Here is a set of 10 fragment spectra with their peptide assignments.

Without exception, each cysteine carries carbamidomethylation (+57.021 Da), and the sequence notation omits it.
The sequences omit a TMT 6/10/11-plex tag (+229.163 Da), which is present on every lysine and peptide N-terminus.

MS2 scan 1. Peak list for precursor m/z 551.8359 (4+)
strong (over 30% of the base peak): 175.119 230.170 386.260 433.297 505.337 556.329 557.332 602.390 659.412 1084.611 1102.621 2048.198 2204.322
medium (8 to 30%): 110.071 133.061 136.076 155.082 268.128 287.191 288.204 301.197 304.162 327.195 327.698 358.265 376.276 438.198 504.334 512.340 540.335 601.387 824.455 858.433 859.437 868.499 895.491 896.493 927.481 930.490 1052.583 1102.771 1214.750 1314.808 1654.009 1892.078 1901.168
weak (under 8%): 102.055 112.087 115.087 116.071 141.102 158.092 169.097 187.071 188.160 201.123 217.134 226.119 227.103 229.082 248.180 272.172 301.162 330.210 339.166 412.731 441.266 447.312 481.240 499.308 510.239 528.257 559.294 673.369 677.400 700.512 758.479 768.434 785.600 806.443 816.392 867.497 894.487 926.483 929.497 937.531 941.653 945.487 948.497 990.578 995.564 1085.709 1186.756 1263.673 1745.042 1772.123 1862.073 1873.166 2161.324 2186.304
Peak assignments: 175.119: y1 | 304.162: y2 | 990.578: y6 | 1263.673: y9 | 1862.073: y12 | 700.512: b2 | 941.653: b4 | 1085.709: b6 | 1214.750: b7 | 1772.123: b10 | 1901.168: b11 | 158.092: y1-NH3 | 785.600: a3 | 1186.756: a7 | 1873.166: a11 | 2204.322: p | 102.055: E immonium | 112.087: R-NH3 immonium | 230.170: intact tag
What it could be: {"LKLQSGEVTKEER": "90%"}
Mods: only the fixed ones
Intensity explained: 18%
Bonds covered: 8 of 12
Protein match: Putative monooxygenase p33MONOX (KIAA1191, Q96A73)
Position in protein: 155-167
Precursor neutral mass: 2203.314 Da

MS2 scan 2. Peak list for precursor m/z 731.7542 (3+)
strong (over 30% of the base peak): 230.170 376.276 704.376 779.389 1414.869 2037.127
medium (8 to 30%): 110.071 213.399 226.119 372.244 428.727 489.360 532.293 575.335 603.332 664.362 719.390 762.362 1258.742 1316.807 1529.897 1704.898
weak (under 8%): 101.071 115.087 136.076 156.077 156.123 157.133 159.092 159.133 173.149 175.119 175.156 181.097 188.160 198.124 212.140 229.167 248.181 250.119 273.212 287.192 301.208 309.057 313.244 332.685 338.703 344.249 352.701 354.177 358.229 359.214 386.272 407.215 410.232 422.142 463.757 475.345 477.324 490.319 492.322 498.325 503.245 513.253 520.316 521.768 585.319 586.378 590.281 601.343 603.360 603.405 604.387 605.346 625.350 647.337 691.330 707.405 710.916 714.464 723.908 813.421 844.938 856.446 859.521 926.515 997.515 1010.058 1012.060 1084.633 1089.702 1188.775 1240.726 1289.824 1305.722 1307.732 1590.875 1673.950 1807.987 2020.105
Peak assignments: 376.276: y1 | 489.360: y2 | 604.387: y3 | 1089.702: y5 | 1188.775: y6 | 1414.869: y8 | 1529.897: y9 | 1807.987: y11 | 603.332: y11+++ | 386.272: b1 | 664.362: b3 | 332.685: b3++ | 779.389: b4 | 503.245: b6++ | 1704.898: b10 | 586.378: y3-H2O | 647.337: b3-NH3 | 762.362: b4-NH3 | 926.515: internal PEVQKD | 101.071: Q immonium | 136.076: Y immonium | 230.170: intact tag
What it could be: {"RYDDPEVQKDIK": "99%"}
Mods: only the fixed ones
Intensity explained: 49%
Bonds covered: 8 of 11
Protein match: Stress-70 protein, mitochondrial (HSPA9, P38646)
Position in protein: 127-138
Precursor neutral mass: 2192.241 Da

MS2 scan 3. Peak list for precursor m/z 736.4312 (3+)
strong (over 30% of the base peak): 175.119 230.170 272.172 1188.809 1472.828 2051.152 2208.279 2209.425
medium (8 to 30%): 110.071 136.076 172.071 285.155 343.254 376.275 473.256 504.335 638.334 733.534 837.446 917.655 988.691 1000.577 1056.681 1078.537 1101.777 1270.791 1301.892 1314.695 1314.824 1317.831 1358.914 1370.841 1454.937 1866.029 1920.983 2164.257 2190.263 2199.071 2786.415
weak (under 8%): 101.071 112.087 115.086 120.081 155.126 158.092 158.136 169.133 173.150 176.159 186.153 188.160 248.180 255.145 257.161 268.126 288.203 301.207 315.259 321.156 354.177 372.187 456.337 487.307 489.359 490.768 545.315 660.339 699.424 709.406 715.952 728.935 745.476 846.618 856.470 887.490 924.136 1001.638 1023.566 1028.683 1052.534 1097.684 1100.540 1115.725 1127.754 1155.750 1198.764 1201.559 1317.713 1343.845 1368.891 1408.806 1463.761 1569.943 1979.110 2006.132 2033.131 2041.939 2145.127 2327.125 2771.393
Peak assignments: 175.119: y1 | 837.446: y7 | 1052.534: y9 | 343.254: b1 | 456.337: b2 | 699.424: b4 | 1056.681: b5 | 1155.750: b6 | 1370.841: b8 | 158.092: y1-NH3 | 321.156: y2-NH3 | 315.259: a1 | 1028.683: a5 | 1127.754: a6 | 112.087: R-NH3 immonium | 136.076: Y immonium | 230.170: intact tag
What it could be: {"ILNEKVNTPTTTVYR": "90%"}
Mods: only the fixed ones
Intensity explained: 17%
Bonds covered: 7 of 14
Protein match: Threonine--tRNA ligase 1, cytoplasmic (TARS1, P26639)
Position in protein: 239-253
Precursor neutral mass: 2206.272 Da

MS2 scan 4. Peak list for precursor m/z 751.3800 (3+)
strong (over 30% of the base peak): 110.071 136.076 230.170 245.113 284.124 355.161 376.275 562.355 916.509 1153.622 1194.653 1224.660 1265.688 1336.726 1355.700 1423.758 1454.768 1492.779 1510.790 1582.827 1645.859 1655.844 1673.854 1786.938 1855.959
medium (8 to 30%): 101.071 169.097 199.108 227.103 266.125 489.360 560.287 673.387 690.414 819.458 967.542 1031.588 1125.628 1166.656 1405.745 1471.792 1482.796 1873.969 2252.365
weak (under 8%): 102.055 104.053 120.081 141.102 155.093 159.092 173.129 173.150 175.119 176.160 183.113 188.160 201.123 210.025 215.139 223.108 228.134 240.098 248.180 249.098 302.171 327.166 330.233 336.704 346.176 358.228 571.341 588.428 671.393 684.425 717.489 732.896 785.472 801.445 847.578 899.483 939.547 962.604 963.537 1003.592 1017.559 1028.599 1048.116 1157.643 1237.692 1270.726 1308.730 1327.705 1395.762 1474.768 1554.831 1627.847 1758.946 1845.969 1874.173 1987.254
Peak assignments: 245.113: y2 | 967.542: b4 | 1153.622: b5 | 1224.660: b6 | 1355.700: b7 | 1454.768: b8 | 1582.827: b9 | 227.103: y2-H2O | 939.547: a4 | 1125.628: a5 | 1327.705: a7 | 1554.831: a9 | 284.124: internal PAD | 355.161: internal APAD | 101.071: Q immonium | 102.055: E immonium | 104.053: M immonium | 136.076: Y immonium | 159.092: W immonium | 230.170: intact tag
What it could be: {"KGCYWAMVQAPADAPE": "90%"}
Mods: only the fixed ones
Intensity explained: 34%
Bonds covered: 7 of 15
Protein match: Antigen peptide transporter 1 (TAP1, Q03518)
Position in protein: 733-748
Precursor neutral mass: 2251.118 Da

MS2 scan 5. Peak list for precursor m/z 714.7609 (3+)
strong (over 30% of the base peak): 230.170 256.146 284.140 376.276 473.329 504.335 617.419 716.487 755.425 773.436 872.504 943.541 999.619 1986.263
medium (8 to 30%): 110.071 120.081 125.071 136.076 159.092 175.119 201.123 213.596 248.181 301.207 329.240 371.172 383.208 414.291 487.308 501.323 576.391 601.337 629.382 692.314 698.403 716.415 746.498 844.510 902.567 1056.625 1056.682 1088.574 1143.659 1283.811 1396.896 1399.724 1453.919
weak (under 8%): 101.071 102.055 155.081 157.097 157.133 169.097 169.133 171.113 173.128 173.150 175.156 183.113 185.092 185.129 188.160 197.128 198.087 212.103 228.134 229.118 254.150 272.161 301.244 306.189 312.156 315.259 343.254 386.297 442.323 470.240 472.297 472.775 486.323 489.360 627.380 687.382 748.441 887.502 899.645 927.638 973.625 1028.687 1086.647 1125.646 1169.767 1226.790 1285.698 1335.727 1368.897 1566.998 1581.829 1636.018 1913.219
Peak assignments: 376.276: y1 | 504.335: y2 | 617.419: y3 | 716.487: y4 | 902.567: y5 | 999.619: y6 | 1086.647: y7 | 301.207: b1 | 414.291: b2 | 501.323: b3 | 629.382: b4 | 716.415: b5 | 773.436: b6 | 872.504: b7 | 943.541: b8 | 1056.625: b9 | 1143.659: b10 | 486.323: y2-H2O | 487.308: y2-NH3 | 627.380: y9-NH3++ | 748.441: y12-H2O++ | 698.403: b5-H2O | 755.425: b6-H2O | 1125.646: b10-H2O | 386.297: a2 | 473.329: a3 | 844.510: a7 | 157.097: internal GV | 157.133: internal AL-CO | 171.113: internal VA | 173.128: internal IS-CO | 183.113: internal IS-H2O | 185.092: internal SP | 185.129: internal AL | 201.123: internal IS | 228.134: internal GVA | 254.150: internal ALS-H2O | 256.146: internal PW-CO | 272.161: internal ALS | 284.140: internal PW | 371.172: internal SPW | 383.208: internal PWV | 470.240: internal SPWV | 101.071: Q immonium | 159.092: W immonium | 230.170: intact tag
What it could be: {"AISQSGVALSPWVIQK": "99%"}
Mods: only the fixed ones
Intensity explained: 72%
Bonds covered: 15 of 15
Protein match: Bile salt-activated lipase (CEL, P19835)
Position in protein: 236-251
Precursor neutral mass: 2141.261 Da

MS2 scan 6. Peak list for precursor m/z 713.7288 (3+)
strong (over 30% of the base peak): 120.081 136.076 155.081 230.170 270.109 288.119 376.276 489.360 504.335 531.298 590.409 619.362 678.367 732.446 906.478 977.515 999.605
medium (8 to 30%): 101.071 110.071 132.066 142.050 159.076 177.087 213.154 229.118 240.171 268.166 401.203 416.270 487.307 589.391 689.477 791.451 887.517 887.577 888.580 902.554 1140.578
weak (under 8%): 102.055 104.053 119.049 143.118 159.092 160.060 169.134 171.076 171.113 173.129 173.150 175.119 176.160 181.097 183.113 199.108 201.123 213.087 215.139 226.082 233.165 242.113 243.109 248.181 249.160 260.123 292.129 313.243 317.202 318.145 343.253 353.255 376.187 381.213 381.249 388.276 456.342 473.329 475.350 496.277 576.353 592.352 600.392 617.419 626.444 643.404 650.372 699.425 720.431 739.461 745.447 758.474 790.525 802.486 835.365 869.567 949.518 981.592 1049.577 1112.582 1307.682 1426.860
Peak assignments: 376.276: y1 | 504.335: y2 | 619.362: y3 | 732.446: y4 | 902.554: y6 | 999.605: y7 | 317.202: b1 | 416.270: b2 | 531.298: b3 | 678.367: b4 | 791.451: b5 | 906.478: b6 | 977.515: b7 | 1140.578: b8 | 487.307: y2-NH3 | 981.592: y7-H2O | 388.276: a2 | 650.372: a4 | 949.518: a7 | 1112.582: a8 | 143.118: internal GI-CO | 155.081: internal PG | 171.113: internal GI | 201.123: internal LD-CO | 229.118: internal LD | 268.166: internal PGI | 318.145: internal YPG | 376.187: internal DFL | 381.249: internal PGIL | 496.277: internal PGILD | 101.071: Q immonium | 120.081: F immonium | 136.076: Y immonium | 230.170: intact tag
What it could be: {"SVDFLDAYPGILDQK": "99%"}
Mods: only the fixed ones
Intensity explained: 64%
Bonds covered: 13 of 14
Protein match: Peroxisomal acyl-coenzyme A oxidase 3 (ACOX3, O15254)
Position in protein: 485-499
Precursor neutral mass: 2138.165 Da

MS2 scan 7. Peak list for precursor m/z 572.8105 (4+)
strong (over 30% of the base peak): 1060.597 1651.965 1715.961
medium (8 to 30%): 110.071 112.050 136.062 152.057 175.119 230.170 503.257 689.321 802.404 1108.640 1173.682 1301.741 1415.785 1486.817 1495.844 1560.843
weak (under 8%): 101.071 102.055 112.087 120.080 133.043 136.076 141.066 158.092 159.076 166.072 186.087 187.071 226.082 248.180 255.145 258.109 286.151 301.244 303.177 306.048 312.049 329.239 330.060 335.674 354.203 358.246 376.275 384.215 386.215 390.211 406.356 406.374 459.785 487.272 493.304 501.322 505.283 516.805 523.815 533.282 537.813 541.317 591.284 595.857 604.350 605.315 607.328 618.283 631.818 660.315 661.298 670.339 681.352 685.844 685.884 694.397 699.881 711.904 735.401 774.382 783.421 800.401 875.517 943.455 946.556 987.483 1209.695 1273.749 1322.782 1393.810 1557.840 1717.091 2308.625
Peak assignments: 175.119: y1 | 303.177: y2 | 503.257: y4 | 618.283: y5 | 689.321: y6 | 802.404: y7 | 987.483: y9 | 358.246: b2++ | 875.517: b3 | 946.556: b4 | 1060.597: b5 | 1173.682: b6 | 1301.741: b7 | 1415.785: b8 | 1486.817: b9 | 158.092: y1-NH3 | 286.151: y2-NH3 | 699.881: b8-NH3++ | 735.401: b9-NH3++ | 1273.749: a7 | 258.109: internal ADA | 101.071: Q immonium | 102.055: E immonium | 112.087: R-NH3 immonium | 133.043: C(cam) immonium | 230.170: intact tag
What it could be: {"KQCANLQNAIADAEQR": "99%"}
Mods: only the fixed ones
Intensity explained: 37%
Bonds covered: 13 of 15
Protein match: Keratin, type II cytoskeletal 5 (KRT5, P13647)
Position in protein: 405-420
Precursor neutral mass: 2287.213 Da

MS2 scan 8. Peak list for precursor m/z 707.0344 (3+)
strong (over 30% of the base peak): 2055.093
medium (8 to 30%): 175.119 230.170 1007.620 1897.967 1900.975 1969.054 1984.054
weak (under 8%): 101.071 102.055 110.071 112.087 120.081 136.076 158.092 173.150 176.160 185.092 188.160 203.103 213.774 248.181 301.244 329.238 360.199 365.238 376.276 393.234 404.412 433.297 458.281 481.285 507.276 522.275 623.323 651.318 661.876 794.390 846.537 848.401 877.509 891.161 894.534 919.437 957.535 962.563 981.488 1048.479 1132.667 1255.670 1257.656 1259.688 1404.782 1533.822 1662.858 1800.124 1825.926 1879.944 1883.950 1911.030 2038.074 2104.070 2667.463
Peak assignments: 175.119: y1 | 894.534: y5 | 1007.620: y6 | 393.234: b1 | 522.275: b2 | 651.318: b3 | 158.092: y1-NH3 | 877.509: y5-NH3 | 1404.782: y10-CH4SO | 1533.822: y11-CH4SO | 1662.858: y12-CH4SO | 848.401: b5-CH4SO | 919.437: b6-CH4SO | 1048.479: b7-CH4SO | 365.238: a1 | 623.323: a3 | 101.071: Q immonium | 102.055: E immonium | 112.087: R-NH3 immonium | 120.081: F immonium | 136.076: Y immonium | 230.170: intact tag
What it could be: {"YEEM[+15.9949]NAEISQFKR": "90%"}
Mods: oxidation on M4
Intensity explained: 25%
Bonds covered: 6 of 12
Protein match: Guanylate-binding protein 6 (GBP6, Q6ZN66)
Position in protein: 568-580
Precursor neutral mass: 2118.081 Da

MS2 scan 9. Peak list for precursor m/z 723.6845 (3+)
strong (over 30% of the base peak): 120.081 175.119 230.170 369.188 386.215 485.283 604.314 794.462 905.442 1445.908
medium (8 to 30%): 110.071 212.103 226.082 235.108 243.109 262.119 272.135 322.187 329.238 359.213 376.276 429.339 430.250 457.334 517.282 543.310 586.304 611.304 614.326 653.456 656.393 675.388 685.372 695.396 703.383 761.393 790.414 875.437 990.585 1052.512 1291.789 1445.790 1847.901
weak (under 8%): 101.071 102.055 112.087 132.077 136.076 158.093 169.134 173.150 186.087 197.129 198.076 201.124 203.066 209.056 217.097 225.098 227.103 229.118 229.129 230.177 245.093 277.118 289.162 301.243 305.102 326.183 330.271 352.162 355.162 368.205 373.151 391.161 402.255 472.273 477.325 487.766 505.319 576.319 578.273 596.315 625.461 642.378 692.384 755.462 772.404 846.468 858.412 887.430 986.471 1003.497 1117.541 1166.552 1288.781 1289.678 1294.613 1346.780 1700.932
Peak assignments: 175.119: y1 | 289.162: y2 | 386.215: y3 | 485.283: y4 | 614.326: y5 | 761.393: y6 | 875.437: y7 | 1003.497: y8 | 1117.541: y9 | 359.213: b1 | 430.250: b2 | 517.282: b3 | 604.314: b4 | 703.383: b5 | 790.414: b6 | 905.442: b7 | 1052.512: b8 | 1166.552: b9 | 1294.613: b10 | 158.093: y1-NH3 | 272.135: y2-NH3 | 368.205: y3-H2O | 369.188: y3-NH3 | 596.315: y5-H2O | 858.412: y7-NH3 | 986.471: y8-NH3 | 586.304: b4-H2O | 685.372: b5-H2O | 772.404: b6-H2O | 887.430: b7-H2O | 402.255: a2 | 576.319: a4 | 675.388: a5 | 169.134: internal VP-CO | 197.129: internal VP | 201.124: internal EV-CO | 203.066: internal SD | 212.103: internal PN | 229.118: internal EV | 243.109: internal NQ | 262.119: internal FN | 277.118: internal FE | 373.151: internal NFE-H2O | 391.161: internal NFE | 101.071: Q immonium | 102.055: E immonium | 112.087: R-NH3 immonium | 120.081: F immonium | 230.170: intact tag
What it could be: {"EASSVSDFNQNFEVPNR": "99%"}
Mods: only the fixed ones
Intensity explained: 64%
Bonds covered: 16 of 16
Protein match: Myeloid cell nuclear differentiation antigen (MNDA, P41218)
Position in protein: 282-298
Precursor neutral mass: 2168.032 Da

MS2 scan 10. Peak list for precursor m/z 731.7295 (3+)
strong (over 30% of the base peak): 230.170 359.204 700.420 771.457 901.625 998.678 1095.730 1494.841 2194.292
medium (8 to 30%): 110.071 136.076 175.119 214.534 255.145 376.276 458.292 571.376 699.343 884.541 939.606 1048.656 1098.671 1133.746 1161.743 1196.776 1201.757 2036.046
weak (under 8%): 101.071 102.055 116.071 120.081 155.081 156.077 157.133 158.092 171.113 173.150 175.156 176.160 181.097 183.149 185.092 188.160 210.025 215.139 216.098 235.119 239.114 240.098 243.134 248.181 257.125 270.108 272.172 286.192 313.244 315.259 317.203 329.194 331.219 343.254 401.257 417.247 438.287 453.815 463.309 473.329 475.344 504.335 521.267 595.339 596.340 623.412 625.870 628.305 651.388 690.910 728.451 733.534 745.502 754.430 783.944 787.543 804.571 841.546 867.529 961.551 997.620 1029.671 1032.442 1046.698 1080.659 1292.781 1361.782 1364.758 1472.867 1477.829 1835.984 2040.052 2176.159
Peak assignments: 175.119: y1 | 272.172: y2 | 359.204: y3 | 628.305: y6 | 699.343: y7 | 1032.442: y10 | 317.203: b1 | 787.543: b3 | 1048.656: b5 | 1161.743: b6 | 1292.781: b7 | 1494.841: b9 | 158.092: y1-NH3 | 255.145: y2-NH3 | 257.125: y5-H2O++ | 1133.746: a6 | 120.081: F immonium | 230.170: intact tag
What it could be: {"SLKFNLMSDAPGDSPR": "99%"}
Mods: only the fixed ones
Intensity explained: 26%
Bonds covered: 10 of 15
Protein match: Protocadherin-1 (PCDH1, Q08174)
Position in protein: 936-951
Precursor neutral mass: 2192.167 Da

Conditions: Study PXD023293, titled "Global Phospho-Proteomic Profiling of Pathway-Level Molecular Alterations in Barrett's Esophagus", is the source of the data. organism=Homo sapiens. Protease used: trypsin. Instrument = Q Exactive HF-X. Note that fragments of known charge are reported as if singly charged.